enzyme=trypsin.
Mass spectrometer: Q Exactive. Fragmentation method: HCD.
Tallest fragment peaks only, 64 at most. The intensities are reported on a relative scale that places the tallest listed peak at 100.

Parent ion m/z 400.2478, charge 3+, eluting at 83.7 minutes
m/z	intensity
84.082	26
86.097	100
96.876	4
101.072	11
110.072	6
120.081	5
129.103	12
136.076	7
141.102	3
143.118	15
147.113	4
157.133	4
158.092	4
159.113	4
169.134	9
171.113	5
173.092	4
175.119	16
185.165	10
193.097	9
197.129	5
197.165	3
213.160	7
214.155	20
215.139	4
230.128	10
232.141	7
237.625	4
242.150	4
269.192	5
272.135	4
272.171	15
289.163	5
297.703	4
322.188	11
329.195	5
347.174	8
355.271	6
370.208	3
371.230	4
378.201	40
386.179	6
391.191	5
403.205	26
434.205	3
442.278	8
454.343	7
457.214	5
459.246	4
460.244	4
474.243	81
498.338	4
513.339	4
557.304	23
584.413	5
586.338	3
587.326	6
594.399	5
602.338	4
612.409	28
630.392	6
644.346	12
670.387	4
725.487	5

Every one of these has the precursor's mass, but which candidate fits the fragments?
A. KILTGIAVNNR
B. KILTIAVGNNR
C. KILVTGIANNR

C. How many b and y ions does each candidate match? 5 for A, 4 for B and 11 for C.

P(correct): 0.99
Peak assignments: K-NH3 immonium (84.082); L/I immonium (86.097); int(GI-CO) (143.118); y(1)-NH3 (158.092); b(3)-H2O++ (169.134); int(GI) (171.113); y(1) (175.119); int(LV-CO) (185.165); int(LV) (213.160); y(4)++ (237.625); int(GIA) (242.150); b(5)-H2O++ (269.192); y(2)-NH3 (272.135); y(2) (289.163); b(6)-H2O++ (297.703); b(3) (355.271); int(LVTG) (371.230); y(3)-NH3 (386.179); y(3) (403.205); b(4) (454.343); y(4)-NH3 (457.214); y(4) (474.243); a(6) (584.413); y(5) (587.326); b(6)-H2O (594.399); b(6) (612.409); y(6) (644.346); b(7) (725.487)